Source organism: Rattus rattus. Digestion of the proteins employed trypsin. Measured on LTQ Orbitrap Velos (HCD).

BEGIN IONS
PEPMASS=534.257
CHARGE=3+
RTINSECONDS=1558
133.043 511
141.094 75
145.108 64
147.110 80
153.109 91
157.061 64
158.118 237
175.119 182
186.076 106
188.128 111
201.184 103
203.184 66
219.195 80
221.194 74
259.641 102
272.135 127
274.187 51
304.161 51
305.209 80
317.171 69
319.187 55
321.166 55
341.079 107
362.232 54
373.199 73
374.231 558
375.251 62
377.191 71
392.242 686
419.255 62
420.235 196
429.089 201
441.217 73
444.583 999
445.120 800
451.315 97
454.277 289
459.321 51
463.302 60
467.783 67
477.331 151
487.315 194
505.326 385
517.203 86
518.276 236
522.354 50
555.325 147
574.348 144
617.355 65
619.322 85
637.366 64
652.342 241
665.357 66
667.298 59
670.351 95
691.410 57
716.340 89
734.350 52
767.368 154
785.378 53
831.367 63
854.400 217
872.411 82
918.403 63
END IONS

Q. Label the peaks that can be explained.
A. y1 +R (175.119); y2 +V (274.187); y4 +PM[+15.9949] (518.276); y4^2 (259.641); y5 +T (619.322); y6 +D (734.350); b1 +[+304.2054]-S (392.242); b2 +L (505.326); b3 +C[+57.0215] (665.357); y4-CH4SO (454.277); y5-CH4SO (555.325); y6-CH4SO (670.351); y6-H2O (716.340); y7-CH4SO (785.378); y7-H2O (831.367); y8-CH4SO (872.411); y8-H2O (918.403); b2-H2O (487.315); a2 (477.331); a3 (637.366); C(cam) immonium (133.043); tag ion (305.209)

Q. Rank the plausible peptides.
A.
1) [+304.2054]-SLC[+57.0215]SDDTPM[+15.9949]VR - 0.99

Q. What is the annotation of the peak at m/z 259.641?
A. The m/z 259.641 peak is y4^2, meaning the last 4 residues (PMVR), charge 2+.